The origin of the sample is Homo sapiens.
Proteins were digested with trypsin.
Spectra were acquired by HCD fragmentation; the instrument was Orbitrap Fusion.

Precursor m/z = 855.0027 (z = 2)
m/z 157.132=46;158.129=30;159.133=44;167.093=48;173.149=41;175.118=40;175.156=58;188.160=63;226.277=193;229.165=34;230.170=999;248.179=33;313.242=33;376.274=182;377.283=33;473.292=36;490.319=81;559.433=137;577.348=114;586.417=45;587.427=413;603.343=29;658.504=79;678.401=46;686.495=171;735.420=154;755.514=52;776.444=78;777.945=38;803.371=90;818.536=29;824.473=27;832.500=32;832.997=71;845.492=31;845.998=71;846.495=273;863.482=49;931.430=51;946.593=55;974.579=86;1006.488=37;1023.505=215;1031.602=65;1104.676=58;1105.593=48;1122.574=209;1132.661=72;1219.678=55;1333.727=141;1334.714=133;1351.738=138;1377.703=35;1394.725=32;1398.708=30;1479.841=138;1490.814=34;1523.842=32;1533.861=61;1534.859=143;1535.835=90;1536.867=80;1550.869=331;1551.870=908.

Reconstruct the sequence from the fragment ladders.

The precursor's neutral mass is 1707.991 Da, given m/z 855.0027 and charge 2+.

Take water plus a proton (19.018) as the start and read the y series from the C-terminus:
y1 376.274: +357.256 = K(+229.16)
y2 490.319: +114.045 = N
y3 577.348: +87.029 = S
y4 678.401: +101.053 = T
y5 735.420: +57.019 = G
y6 863.482: +128.062 = Q
y7 1023.505: +160.023 = C(+57.02)
y8 1122.574: +99.069 = V
MH+ exceeds the last y ion by 586.42, corresponding to K(+229.16) with the terminal +229.16

b ions in order from the N-terminus, measured from a proton (1.007):
b1 587.427: +586.420 = K(+229.16) with the terminal +229.16
b2 686.495: +99.068 = V
b4 974.579: +288.084 = a gap that could be C(+57.02) + Q
b5 1031.602: +57.023 = G
b6 1132.661: +101.059 = T
b7 1219.678: +87.017 = S
b8 1333.727: +114.049 = N
From the final b ion to the full peptide (MH+, water subtracted): 357.26 = K(+229.16)

Peptide match [TMT6plex]-K[TMT6plex]VC[Carbamidomethyl]QGTSNK[TMT6plex]; calc. mass 1707.991 Da.

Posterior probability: 99%
Fragment matches: y1 at 376.274; y2 at 490.319; y3 at 577.348; y4 at 678.401; y5 at 735.420; y6 at 863.482; y7 at 1023.505; y8 at 1122.574; b1 at 587.427; b2 at 686.495; b4 at 974.579; b5 at 1031.602; b6 at 1132.661; b7 at 1219.678; b8 at 1333.727; y2-NH3 at 473.292; y7-NH3 at 1006.488; a1 at 559.433; a2 at 658.504; a3 at 818.536; a4 at 946.593; parent-H2O^2 at 845.998; parent-NH3^2 at 846.495; whole tag at 230.170